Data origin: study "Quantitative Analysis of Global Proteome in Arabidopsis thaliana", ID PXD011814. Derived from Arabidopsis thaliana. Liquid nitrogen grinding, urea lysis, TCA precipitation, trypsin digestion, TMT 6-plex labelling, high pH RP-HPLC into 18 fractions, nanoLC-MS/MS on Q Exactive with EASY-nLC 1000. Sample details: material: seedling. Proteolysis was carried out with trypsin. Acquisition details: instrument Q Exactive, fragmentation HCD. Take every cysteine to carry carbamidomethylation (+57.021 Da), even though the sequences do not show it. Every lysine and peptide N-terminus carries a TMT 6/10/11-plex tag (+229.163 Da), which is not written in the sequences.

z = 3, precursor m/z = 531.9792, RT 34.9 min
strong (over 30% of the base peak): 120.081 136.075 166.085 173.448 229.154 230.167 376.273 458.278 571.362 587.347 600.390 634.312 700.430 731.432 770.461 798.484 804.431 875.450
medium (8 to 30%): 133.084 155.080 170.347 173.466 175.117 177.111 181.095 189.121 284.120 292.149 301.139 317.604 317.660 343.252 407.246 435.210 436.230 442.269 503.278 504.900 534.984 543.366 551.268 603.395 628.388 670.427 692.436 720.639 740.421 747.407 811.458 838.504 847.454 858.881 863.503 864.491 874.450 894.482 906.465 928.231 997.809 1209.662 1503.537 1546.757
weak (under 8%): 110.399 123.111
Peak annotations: y1 = 175.117 | y5 = 587.347 | y6 = 700.430 | y7 = 863.503 | b1 = 343.252 | b3 = 543.366 | b4 = 600.390 | b5 = 731.432 | b6 = 894.482 | immonium Y = 136.075 | whole tag = 230.167
Assignment: IISGMYLGEILR [confident]
Theoretical neutral mass: 1592.9163 Da | Precursor error: -0.3 ppm | Explained intensity: 26% | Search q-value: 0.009